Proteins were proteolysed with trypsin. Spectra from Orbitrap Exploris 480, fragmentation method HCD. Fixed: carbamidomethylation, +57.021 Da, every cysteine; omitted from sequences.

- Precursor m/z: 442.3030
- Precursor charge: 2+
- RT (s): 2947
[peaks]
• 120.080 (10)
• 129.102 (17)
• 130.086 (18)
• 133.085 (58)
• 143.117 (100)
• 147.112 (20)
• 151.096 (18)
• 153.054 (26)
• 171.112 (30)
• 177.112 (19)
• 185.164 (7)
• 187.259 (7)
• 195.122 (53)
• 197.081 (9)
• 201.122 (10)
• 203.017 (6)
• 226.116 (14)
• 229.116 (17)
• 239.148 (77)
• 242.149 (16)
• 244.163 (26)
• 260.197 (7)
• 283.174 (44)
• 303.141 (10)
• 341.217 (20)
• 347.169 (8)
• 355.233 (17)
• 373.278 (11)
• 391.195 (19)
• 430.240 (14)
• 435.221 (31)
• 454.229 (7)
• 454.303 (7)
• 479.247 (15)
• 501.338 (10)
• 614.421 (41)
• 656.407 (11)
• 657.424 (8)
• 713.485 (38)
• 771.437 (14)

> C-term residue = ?
Lysine (K)

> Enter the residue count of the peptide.
Peptide length = 8 residues.

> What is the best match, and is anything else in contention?
GLVLQILK, almost certain

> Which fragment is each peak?
129.102 y1-18; 130.086 y1-17; 143.117 a2; 147.112 y1; 171.112 b2; 260.197 y2; 341.217 internal VLQ; 355.233 internal LQI; 373.278 y3; 454.303 internal LVLQ; 501.338 y4; 614.421 y5; 713.485 y6